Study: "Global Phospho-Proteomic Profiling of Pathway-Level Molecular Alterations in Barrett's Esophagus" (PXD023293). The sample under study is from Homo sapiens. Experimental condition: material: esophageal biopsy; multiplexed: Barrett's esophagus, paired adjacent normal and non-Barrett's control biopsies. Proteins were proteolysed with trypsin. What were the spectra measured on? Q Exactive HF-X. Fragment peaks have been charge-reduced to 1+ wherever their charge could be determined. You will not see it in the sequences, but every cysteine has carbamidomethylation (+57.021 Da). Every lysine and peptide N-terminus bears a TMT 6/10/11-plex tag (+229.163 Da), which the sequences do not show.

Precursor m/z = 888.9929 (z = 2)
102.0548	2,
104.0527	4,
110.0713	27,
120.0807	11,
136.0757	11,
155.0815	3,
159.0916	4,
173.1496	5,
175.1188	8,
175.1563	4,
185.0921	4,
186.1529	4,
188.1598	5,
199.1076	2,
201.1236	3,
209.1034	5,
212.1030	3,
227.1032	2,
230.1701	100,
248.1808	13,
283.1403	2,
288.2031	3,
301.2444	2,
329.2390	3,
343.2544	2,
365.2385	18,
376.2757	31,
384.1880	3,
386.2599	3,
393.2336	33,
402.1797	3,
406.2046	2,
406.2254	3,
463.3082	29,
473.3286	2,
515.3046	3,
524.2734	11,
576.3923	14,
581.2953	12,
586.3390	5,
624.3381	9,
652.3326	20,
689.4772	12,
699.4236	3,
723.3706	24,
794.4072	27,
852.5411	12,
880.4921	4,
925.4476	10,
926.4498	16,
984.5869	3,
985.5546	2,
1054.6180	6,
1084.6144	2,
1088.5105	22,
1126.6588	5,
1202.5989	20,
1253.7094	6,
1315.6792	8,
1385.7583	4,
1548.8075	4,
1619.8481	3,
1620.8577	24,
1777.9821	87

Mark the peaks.
376.2757 is y(1) | 463.3082 is y(2) | 576.3923 is y(3) | 689.4772 is y(4) | 852.5411 is y(5) | 1054.6180 is y(7) | 1253.7094 is y(10) | 393.2336 is b(1) | 524.2734 is b(2) | 581.2953 is b(3) | 652.3326 is b(4) | 723.3706 is b(5) | 794.4072 is b(6) | 925.4476 is b(7) | 1088.5105 is b(8) | 365.2385 is a(1) | 624.3381 is a(4) | 201.1236 is IS internal | 104.0527 is immonium M | 136.0757 is immonium Y | 230.1701 is cleaved tag

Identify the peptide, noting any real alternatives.
* YMGAAAMYLISK (0.99)

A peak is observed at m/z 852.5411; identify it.
The identity of the m/z 852.5411 peak is y(5): the last 5 residues (YLISK), charge 1+.

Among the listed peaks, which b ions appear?
b1, b2, b3, b4, b5, b6, b7 and b8.